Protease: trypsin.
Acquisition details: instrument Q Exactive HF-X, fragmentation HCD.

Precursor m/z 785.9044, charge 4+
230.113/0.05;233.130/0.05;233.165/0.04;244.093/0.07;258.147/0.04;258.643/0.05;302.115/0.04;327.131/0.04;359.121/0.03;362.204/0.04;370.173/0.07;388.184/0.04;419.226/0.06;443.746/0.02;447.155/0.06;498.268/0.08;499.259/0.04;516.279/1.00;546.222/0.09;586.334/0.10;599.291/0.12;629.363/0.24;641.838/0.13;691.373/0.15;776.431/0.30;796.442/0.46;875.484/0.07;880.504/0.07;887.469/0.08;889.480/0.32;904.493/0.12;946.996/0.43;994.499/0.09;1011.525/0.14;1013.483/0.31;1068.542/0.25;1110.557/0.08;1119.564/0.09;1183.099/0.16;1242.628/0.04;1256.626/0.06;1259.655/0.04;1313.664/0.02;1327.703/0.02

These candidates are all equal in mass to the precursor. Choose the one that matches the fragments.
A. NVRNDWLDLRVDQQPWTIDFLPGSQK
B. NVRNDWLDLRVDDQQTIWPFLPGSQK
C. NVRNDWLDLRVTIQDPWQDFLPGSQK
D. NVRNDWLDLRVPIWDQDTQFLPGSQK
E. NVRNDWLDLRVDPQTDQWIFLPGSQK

Select D (NVRNDWLDLRVPIWDQDTQFLPGSQK).

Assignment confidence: confident, 99%
Labelled peaks:
230.113,internal TQ
244.093,internal DQ
258.147,y2-NH3
258.643,y5++
302.115,internal DW
359.121,internal DQD
362.204,y3
370.173,internal PGSQ
419.226,y4
443.746,y8-H2O++
498.268,y5-H2O
516.279,y5
599.291,b5
629.363,y6
641.838,b10++
691.373,b11++
776.431,y7
796.442,b13++
887.469,y8-NH3
889.480,b14++
904.493,y8
946.996,b15++
1013.483,b8
1068.542,b17++
1110.557,b18-NH3++
1183.099,b19++
1256.626,b20++